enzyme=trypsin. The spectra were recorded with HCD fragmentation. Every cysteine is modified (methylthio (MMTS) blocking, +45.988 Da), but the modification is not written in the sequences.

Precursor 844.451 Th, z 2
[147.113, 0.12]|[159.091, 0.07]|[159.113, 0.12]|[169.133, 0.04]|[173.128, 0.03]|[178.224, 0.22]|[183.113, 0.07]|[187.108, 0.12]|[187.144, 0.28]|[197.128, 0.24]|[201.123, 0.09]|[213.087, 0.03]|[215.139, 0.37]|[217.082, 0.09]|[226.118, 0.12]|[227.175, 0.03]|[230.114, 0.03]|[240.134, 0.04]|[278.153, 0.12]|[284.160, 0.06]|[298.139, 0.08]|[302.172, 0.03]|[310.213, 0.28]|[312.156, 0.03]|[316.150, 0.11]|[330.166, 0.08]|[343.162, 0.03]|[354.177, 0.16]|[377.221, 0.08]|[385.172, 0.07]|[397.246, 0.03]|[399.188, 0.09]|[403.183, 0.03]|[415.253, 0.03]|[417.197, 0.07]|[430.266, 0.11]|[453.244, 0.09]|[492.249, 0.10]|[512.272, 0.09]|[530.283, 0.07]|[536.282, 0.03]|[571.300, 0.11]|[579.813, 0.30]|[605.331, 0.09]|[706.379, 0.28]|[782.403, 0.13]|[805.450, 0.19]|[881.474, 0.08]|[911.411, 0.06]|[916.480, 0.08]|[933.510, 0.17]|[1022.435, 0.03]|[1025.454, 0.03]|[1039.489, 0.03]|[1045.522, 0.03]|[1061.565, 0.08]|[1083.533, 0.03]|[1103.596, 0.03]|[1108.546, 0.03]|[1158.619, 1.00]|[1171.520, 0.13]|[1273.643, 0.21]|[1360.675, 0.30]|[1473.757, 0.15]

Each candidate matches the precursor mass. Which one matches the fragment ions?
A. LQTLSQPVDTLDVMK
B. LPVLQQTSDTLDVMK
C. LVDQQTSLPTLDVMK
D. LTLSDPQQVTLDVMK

The answer is LTLSDPQQVTLDVMK, option D.

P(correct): 0.99
Ion assignments: 147.113 [y1]; 173.128 [internal LS-28]; 183.113 [internal LS-18]; 187.144 [a2]; 197.128 [b2-18]; 201.123 [internal LS]; 213.087 [internal DP]; 215.139 [b2]; 226.118 [internal PQ]; 278.153 [y2]; 284.160 [internal TLS-18]; 298.139 [internal LSD-18]; 302.172 [internal TLS]; 310.213 [b3-18]; 312.156 [internal TLD-18]; 316.150 [internal LSD]; 330.166 [internal TLD]; 354.177 [internal PQQ]; 377.221 [y3]; 397.246 [b4-18]; 415.253 [b4]; 417.197 [internal TLSD]; 453.244 [internal PQQV]; 492.249 [y4]; 512.272 [b5-18]; 530.283 [b5]; 571.300 [y10-17^2+]; 579.813 [y10^2+]; 605.331 [y5]; 706.379 [y6]; 805.450 [y7]; 916.480 [y8-17]; 933.510 [y8]; 1061.565 [y9]; 1158.619 [y10]; 1273.643 [y11]; 1360.675 [y12]; 1473.757 [y13]